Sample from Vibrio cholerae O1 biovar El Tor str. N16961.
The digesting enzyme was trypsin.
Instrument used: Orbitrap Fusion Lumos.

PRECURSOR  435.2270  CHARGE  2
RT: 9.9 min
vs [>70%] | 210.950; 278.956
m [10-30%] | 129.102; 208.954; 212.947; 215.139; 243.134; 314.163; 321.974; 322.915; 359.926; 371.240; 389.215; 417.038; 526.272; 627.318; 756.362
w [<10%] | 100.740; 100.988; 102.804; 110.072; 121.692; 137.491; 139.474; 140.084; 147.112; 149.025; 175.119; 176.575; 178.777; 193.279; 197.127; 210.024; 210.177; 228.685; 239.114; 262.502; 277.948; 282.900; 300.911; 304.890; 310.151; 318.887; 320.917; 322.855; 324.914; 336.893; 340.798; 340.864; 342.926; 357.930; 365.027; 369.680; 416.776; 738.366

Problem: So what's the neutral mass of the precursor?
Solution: By the relation M = (m/z − 1.00728) × 2, M is 868.439 Da.

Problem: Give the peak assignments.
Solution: {"147.112": "y1", "389.215": "y4", "526.272": "y5", "627.318": "y6", "314.163": "y6(2+)", "756.362": "y7", "243.134": "b2", "129.102": "y1-H2O", "369.680": "y7-H2O(2+)", "215.139": "a2", "310.151": "THA internal", "110.072": "imm(H)"}

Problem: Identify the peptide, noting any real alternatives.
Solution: LETHAGNK (0.99)

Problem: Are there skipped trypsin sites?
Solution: No missed sites.

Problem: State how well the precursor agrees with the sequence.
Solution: The m/z should be 435.2274 in theory, so the error is -1.0 ppm.

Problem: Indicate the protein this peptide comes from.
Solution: Pyruvate dehydrogenase E1 component (VC_2414, Q9KPF4), residues 716 to 723.